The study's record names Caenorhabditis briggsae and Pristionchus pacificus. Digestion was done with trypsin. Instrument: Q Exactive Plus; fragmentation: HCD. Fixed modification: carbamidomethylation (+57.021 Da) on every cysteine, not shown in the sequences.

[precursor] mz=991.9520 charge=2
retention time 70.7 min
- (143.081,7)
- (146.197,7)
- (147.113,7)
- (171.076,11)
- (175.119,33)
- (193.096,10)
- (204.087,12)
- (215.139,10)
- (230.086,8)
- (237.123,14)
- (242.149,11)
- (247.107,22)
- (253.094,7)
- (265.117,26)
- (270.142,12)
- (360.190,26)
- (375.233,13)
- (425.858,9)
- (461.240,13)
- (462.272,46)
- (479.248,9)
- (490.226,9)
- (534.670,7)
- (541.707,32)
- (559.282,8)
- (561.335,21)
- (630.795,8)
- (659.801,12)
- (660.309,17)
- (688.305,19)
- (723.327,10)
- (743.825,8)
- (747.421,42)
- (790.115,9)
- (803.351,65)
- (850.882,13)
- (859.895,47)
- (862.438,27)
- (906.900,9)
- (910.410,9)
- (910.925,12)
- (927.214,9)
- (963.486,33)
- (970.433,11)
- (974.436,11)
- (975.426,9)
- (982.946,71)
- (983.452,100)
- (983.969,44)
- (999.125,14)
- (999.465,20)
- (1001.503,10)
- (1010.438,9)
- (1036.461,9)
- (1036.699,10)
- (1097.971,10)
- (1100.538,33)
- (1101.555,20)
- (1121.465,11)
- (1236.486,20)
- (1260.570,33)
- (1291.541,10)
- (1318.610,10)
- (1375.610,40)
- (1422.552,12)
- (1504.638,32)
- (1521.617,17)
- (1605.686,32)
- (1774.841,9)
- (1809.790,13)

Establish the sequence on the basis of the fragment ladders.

The precursor ion at m/z 991.9520 carries charge 2+, so its neutral mass is 1981.889 Da.

y ions in order from the C-terminus, measured from water plus a proton (19.018):
y1 175.119: +156.101 = R
y3 375.233: +200.114 = perhaps L/I + S, or T + V (order unknown)
y4 462.272: +87.039 = S
y5 561.335: +99.063 = V
y6 747.421: +186.086 = W
y7 862.438: +115.017 = D
y8 963.486: +101.048 = T
y9 1100.538: +137.052 = H
y10 1260.570: +160.032 = C(+57.02)
y11 1375.610: +115.040 = D
y12 1504.638: +129.028 = E
y13 1605.686: +101.048 = T
Subtract the last y ion from the whole peptide (MH+): 377.21 = residues left unassigned

b ions in order from the N-terminus, measured from a proton (1.007):
b2 265.117: +264.110 = perhaps T + Y (order unknown)
b4 479.248: +214.131 = perhaps L/I + T (order unknown)
b6 723.327: +244.079 = perhaps D + E, or M(+15.99) + P (order unknown)
b 1121.465: +398.138 = residues left unassigned
b 1236.486: +115.021 = D
b 1422.552: +186.066 = W
b 1521.617: +99.065 = V

b 265.117 plus y 1605.686 differs from the neutral mass plus two protons by 113.10 = L/I

These singly charged ions give only part of the sequence: [264.110 Da]LTEDCHTDWVS[200.114 Da]R. L = Leu or Ile.

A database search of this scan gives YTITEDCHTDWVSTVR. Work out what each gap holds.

264.110 Da is YT, whose residues add up to 264.111.
200.114 Da is TV, whose residues add up to 200.116.
The peptide's calculated mass is 1981.884 Da.

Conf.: 0.99
Peaks accounted for: y1 +R = 175.119 | y3 +TV = 375.233 | y4 +S = 462.272 | y5 +V = 561.335 | y6 +W = 747.421 | y7 +D = 862.438 | y8 +T = 963.486 | y9 +H = 1100.538 | y10 +C = 1260.570 | y10++ = 630.795 | y11 +D = 1375.610 | y11++ = 688.305 | y12 +E = 1504.638 | y13 +T = 1605.686 | y13++ = 803.351 | y14++ +I = 859.895 | y15++ +T = 910.410 | b2 +YT = 265.117 | b4 +IT = 479.248 | b6 +ED = 723.327 | b9 +CHT = 1121.465 | b10 +D = 1236.486 | b11 +W = 1422.552 | b12 +V = 1521.617 | y12-H2O++ = 743.825 | y14-H2O++ = 850.882 | b2-H2O = 247.107 | b3-H2O = 360.190 | b4-H2O = 461.240 | a2 = 237.123 | prec-H2O++ = 982.946 | prec-NH3++ = 983.452 | TI internal = 215.139